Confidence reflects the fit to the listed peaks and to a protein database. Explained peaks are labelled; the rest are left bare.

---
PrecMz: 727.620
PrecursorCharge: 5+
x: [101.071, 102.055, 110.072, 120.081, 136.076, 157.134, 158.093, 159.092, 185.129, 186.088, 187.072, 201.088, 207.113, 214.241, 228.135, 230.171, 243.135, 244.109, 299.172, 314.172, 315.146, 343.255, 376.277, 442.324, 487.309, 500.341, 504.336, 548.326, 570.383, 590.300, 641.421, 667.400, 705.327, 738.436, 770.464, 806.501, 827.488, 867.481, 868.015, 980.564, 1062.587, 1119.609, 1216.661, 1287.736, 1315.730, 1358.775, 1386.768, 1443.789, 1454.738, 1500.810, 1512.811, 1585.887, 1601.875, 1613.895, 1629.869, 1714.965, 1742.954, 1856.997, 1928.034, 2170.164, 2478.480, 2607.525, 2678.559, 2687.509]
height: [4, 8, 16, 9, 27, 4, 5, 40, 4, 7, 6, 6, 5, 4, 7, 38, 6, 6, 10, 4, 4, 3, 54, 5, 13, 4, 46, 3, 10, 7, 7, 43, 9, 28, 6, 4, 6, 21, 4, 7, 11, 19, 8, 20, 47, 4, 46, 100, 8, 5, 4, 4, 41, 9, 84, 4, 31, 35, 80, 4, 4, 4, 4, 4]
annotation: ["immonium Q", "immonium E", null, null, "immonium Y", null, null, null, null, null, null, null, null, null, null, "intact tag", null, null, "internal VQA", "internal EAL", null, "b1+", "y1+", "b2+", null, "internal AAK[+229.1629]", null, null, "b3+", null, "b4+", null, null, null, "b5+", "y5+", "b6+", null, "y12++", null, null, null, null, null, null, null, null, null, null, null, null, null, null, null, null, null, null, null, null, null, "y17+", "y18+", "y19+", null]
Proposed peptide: [+229.1629]-IVQAEGEAEAAK[+229.1629]MLGEALSK[+229.1629]NPGYIK[+229.1629] (confidence 90%)
Modified residues: a TMT 6/10/11-plex tag on the N-terminus, a TMT 6/10/11-plex tag on K12, a TMT 6/10/11-plex tag on K20 and a TMT 6/10/11-plex tag on K26
Elemental formula: C151[13C]16H277N35[15N]4O47S
Monoisotopic mass: 3633.0623 Da
Explained intensity: 19%
Bond coverage: 12 of 25
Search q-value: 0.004
Protein's organism: Homo sapiens
Residues the ladder does not order: A10-L14, G15-N21, P22-I25

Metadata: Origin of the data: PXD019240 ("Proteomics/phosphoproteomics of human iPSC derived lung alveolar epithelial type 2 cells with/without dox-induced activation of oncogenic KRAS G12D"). Sample organism: Homo sapiens. The sample: strain: iPSC line with NKX2-1 GFP and SFTPC tdTomato reporters; material: iPSC-derived alveolar epithelial type 2 cells; genotype: doxycycline-inducible KRAS G12D in AAVS1; extract: whole proteome; tmt mix: doxycycline vs vehicle. Proteins were proteolysed with trypsin. Instrument for these spectra: Q Exactive HF-X. Processing: isotope clusters collapsed and converted to charge 1; other peaks left as measured.